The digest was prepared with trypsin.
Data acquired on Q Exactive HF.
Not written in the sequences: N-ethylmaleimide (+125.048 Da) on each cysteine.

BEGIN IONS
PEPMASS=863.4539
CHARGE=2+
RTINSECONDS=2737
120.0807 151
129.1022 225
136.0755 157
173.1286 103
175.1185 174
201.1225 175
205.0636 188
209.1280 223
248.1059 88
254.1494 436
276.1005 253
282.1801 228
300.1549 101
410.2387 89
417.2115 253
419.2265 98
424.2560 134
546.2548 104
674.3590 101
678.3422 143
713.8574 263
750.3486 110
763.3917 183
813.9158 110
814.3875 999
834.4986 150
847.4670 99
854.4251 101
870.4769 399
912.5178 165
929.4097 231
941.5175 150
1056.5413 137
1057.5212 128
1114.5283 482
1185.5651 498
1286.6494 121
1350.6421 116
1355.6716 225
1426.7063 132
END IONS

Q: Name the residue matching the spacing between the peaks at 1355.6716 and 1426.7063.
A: The separation is 71.0347, consistent with alanine (A) at residue mass 71.0371.

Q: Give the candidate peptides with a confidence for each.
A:
1) VTVAGLAGKDPVQCSR - very strong

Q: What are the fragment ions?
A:
- a2, 173.1286
- y1, 175.1185
- b2, 201.1225
- b3-H2O, 282.1801
- b5-H2O, 410.2387
- y12++, 678.3422
- y13++, 713.8574
- y14++, 763.3917
- y15++, 813.9158
- y6, 814.3875
- b10, 912.5178
- y7, 929.4097
- y9, 1114.5283
- y10, 1185.5651
- y12, 1355.6716
- y13, 1426.7063

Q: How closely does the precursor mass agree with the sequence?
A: The theoretical value, m/z 863.4513, yields a relative error of +3.1 ppm.

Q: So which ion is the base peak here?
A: That's y6 at m/z 814.3875, in other words the last 6 residues (PVQCSR), charge 1+.